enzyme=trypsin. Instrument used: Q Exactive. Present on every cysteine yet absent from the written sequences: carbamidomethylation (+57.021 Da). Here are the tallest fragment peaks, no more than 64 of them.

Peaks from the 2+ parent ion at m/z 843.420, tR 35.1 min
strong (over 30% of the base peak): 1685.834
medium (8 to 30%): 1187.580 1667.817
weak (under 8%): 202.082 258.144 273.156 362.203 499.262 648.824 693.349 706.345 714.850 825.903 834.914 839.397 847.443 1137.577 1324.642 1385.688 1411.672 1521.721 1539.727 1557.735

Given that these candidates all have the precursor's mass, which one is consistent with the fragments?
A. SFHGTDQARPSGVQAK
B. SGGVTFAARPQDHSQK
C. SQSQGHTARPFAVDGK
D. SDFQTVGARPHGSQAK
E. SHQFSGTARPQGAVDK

B: SGGVTFAARPQDHSQK. Match counts for b and y ions: 1 for A, 13 for B, 1 for C, 1 for D and 1 for E.

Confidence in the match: 0.99
Annotated peaks: [(202.082, "b3"), (258.144, "y2-NH3"), (362.203, "y3"), (499.262, "y4"), (693.349, "y12^2+"), (706.345, "b14^2+"), (834.914, "parent-NH3^2+"), (839.397, "y7"), (847.443, "b9"), (1137.577, "y10"), (1187.580, "b12"), (1324.642, "b13"), (1385.688, "y12"), (1411.672, "b14"), (1521.721, "b15-H2O"), (1539.727, "b15"), (1685.834, "parent")]